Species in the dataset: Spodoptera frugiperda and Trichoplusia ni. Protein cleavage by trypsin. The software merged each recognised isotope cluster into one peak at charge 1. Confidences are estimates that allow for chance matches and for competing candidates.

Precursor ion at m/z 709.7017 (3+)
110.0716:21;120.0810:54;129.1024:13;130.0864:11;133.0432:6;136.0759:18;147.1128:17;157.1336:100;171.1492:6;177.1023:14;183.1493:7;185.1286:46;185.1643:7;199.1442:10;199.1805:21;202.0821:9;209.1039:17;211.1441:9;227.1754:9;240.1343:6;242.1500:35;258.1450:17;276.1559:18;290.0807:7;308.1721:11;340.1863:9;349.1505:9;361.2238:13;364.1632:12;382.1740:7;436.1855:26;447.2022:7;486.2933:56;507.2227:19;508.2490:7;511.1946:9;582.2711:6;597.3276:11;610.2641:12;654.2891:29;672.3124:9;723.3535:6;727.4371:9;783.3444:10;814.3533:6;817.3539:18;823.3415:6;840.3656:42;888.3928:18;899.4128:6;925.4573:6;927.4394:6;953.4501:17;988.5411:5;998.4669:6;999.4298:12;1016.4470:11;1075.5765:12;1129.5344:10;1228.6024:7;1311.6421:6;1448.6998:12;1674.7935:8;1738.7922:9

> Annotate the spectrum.
y_1 = 147.11; y_2 = 276.16; y_4 = 486.29; y_6 = 727.44; y_8 = 988.54; y_9 = 1075.58; b_2 = 209.10; b_3 = 308.17; b_5 = 508.25; b_7 = 783.34; b_8 = 840.37; b_9 = 953.45; y_1-H2O = 129.10; y_1-NH3 = 130.09; y_2-H2O = 258.15; y_5-NH3 = 597.33; b_8-NH3 = 823.34; a_9 = 925.46; internal PLE = 340.19; internal SNF = 349.15; Imm-H = 110.07; Imm-F = 120.08

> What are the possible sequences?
{"AHVAEM(ox)QGLVSNFLQPLEK": 0.99}

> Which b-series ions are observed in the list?
b2, b3, b5, b7, b8 and b9.

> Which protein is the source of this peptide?
SFRICE_004597 (SFRICE_004597, A0A2H1WNH8, Spodoptera frugiperda), residues 95 to 113 (other genes whose proteins hold it: 2).

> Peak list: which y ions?
y1, y2, y4, y6, y8 and y9.